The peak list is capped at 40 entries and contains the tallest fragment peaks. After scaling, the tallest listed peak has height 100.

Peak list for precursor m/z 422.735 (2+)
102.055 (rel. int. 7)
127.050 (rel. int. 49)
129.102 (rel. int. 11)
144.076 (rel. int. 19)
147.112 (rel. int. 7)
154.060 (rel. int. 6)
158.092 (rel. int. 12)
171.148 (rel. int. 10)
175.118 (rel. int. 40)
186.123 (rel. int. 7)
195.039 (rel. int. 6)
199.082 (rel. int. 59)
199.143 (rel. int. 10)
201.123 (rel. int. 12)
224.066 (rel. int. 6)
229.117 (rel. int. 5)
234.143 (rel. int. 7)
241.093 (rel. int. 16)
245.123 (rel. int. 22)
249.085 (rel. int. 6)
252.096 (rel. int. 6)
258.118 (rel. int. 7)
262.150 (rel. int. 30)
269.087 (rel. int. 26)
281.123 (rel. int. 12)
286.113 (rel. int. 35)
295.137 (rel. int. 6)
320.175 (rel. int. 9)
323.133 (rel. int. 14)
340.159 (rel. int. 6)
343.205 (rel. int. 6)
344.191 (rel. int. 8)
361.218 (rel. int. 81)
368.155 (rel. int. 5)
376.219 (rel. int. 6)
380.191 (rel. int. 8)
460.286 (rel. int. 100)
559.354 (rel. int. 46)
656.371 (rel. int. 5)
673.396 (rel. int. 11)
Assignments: 175.118 [y1+ +R]; 262.150 [y2+ +S]; 361.218 [y3+ +V]; 460.286 [y4+ +V]; 559.354 [y5+ +V]; 673.396 [y6+ +N]; 286.113 [b2+ +(+57.02)-NN]; 158.092 [y1-NH3+]; 245.123 [y2-NH3+]; 343.205 [y3-H2O+]; 344.191 [y3-NH3+]; 656.371 [y6-NH3+]; 269.087 [b2-NH3+]; 368.155 [b3-NH3+]; 144.076 [a1+]; 258.118 [a2+]; 171.148 [int. VV-CO]; 199.143 [int. VV]
Assignment: (+57.02)-NNVVVSR (confidence 0.85); else another sequence or form (confidence 0.15)
Modified residues: carbamidomethylation on the N-terminus | Elemental formula: C34H61N13O12 | Bond coverage: 6 of 6 | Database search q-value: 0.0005 | Observed mass: 843.455 Da | Order not shown by the fragments: none

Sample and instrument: Protease for the digest: trypsin. Recorded with HCD fragmentation (instrument: Q Exactive HF).